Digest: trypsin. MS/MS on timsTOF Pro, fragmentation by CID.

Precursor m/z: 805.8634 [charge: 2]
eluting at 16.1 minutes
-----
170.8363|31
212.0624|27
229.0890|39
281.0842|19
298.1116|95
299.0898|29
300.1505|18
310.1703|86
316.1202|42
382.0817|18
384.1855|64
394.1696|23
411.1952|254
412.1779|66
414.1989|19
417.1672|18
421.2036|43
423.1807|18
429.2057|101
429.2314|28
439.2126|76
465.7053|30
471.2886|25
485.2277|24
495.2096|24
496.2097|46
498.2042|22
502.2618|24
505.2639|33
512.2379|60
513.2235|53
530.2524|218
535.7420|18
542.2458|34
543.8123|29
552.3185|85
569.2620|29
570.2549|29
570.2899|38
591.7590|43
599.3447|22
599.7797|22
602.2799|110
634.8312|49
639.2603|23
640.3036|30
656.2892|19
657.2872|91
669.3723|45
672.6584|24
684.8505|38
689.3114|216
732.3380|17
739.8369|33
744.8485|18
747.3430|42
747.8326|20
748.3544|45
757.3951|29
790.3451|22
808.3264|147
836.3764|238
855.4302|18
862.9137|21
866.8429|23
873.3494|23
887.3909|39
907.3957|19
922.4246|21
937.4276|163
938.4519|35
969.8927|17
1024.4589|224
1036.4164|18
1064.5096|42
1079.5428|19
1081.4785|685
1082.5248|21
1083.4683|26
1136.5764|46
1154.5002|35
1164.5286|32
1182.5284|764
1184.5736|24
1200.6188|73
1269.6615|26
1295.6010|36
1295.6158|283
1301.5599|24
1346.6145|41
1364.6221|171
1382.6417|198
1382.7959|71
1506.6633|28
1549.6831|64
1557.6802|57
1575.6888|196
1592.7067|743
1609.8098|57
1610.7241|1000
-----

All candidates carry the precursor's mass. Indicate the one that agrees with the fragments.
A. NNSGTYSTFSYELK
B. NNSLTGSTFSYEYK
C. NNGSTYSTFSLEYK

B

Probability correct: 99%
Peak identities: 212.0624 [b2-NH3] | 229.0890 [b2] | 298.1116 [b3-H2O] | 310.1703 [y2] | 316.1202 [b3] | 411.1952 [b4-H2O] | 412.1779 [b4-NH3] | 421.2036 [y3-H2O] | 429.2057 [b4] | 439.2126 [y3] | 502.2618 [a5] | 512.2379 [b5-H2O] | 513.2235 [b5-NH3] | 530.2524 [b5] | 569.2620 [b6-H2O] | 570.2549 [b6-NH3] | 591.7590 [y10^2] | 602.2799 [y4] | 656.2892 [b7-H2O] | 657.2872 [b7-NH3] | 689.3114 [y5] | 739.8369 [y13-H2O^2] | 836.3764 [y6] | 922.4246 [b9] | 937.4276 [y7] | 1024.4589 [y8] | 1081.4785 [y9] | 1154.5002 [b11-H2O] | 1164.5286 [y10-H2O] | 1182.5284 [y10] | 1295.6158 [y11] | 1301.5599 [b12] | 1364.6221 [y12-H2O] | 1382.6417 [y12] | 1610.7241 [precursor]